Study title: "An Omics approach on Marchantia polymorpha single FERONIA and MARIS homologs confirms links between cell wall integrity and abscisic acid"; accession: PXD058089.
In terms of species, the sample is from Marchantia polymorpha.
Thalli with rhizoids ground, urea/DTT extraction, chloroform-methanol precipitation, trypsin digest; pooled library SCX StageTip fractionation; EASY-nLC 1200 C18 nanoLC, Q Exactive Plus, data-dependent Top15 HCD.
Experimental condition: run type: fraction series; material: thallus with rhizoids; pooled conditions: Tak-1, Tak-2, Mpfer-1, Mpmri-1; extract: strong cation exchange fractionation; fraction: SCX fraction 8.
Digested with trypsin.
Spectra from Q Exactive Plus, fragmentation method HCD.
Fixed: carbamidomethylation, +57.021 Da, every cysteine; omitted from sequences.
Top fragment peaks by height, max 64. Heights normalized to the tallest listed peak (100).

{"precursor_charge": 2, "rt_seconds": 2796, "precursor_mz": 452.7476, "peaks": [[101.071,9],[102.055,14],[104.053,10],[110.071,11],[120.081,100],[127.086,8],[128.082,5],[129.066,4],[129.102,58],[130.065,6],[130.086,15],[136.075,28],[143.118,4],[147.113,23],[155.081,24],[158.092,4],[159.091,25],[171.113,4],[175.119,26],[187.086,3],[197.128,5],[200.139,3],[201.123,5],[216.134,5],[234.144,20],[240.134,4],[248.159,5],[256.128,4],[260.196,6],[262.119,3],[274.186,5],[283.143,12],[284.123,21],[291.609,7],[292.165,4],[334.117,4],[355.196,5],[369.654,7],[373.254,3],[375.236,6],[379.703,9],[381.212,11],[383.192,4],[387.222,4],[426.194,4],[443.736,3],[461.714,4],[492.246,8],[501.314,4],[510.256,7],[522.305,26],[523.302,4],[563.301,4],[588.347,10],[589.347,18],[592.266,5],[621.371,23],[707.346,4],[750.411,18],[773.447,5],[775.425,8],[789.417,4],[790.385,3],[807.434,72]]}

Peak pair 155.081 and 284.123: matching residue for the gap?
Subtraction gives 129.042, which matches the residue mass of glutamate (E) (129.043).

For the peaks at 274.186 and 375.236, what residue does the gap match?
gap=101.050; residue=threonine (T); residue mass=101.048

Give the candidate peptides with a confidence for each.
* PGEVFTVR	99%

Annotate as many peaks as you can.
- 102.055: imm(E)
- 120.081: imm(F)
- 127.086: a2
- 155.081: b2
- 158.092: y1-17
- 175.119: y1
- 201.123: int(TV)
- 256.128: a3
- 274.186: y2
- 284.123: b3
- 355.196: a4
- 375.236: y3
- 383.192: b4
- 522.305: y4
- 621.371: y5
- 750.411: y6
- 789.417: y7-18
- 807.434: y7

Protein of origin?
carbonic anhydrase (AXG93_1865s1160, A0A176WG83), residues 199 to 206.